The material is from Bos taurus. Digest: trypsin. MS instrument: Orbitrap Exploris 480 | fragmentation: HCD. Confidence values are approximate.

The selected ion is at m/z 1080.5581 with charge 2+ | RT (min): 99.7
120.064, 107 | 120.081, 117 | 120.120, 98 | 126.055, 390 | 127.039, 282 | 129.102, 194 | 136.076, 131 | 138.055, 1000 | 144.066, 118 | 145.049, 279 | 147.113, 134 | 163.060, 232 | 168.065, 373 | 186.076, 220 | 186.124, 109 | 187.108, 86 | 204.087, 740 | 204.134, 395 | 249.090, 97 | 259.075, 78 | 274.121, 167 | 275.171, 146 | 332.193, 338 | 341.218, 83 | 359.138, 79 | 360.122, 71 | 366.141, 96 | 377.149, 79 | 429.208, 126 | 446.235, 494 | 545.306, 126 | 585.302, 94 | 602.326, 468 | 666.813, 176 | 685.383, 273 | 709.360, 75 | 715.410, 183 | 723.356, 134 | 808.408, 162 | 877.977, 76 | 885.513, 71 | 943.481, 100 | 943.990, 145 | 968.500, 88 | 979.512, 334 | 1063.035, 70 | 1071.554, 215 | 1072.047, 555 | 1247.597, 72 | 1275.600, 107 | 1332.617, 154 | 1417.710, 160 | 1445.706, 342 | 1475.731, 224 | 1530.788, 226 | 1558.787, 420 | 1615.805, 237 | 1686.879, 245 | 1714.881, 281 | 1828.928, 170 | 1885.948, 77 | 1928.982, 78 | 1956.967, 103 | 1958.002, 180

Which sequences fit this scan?
LC[+57.0215]VGVRPGEC[+57.0215]FGLLGVNGAGK (confidence 0.99)

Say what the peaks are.
imm(F) = 120.08, y1-H2O = 129.10, y1 = 147.11, y2-H2O = 186.12, y2-NH3 = 187.11, y2 = 204.13, b2 = 274.12, y3 = 275.17, y4 = 332.19, GLLG internal = 341.22, y5-NH3 = 429.21, y5 = 446.24, y6 = 545.31, y7-NH3 = 585.30, y7 = 602.33, b12²⁺ = 666.81, b6 = 685.38, y8 = 715.41, b13²⁺ = 723.36, b15²⁺ = 808.41, y10 = 885.51, b18²⁺ = 943.48, y19²⁺ = 943.99, b9 = 968.50, parent-H2O²⁺ = 1071.55, parent-NH3²⁺ = 1072.05, a11 = 1247.60, b11 = 1275.60, b12 = 1332.62, a13 = 1417.71, b13 = 1445.71, y15 = 1475.73, a14 = 1530.79, b14 = 1558.79, b15 = 1615.81, a16 = 1686.88, b16 = 1714.88, b17 = 1828.93, b18 = 1885.95, a19 = 1928.98, b19 = 1956.97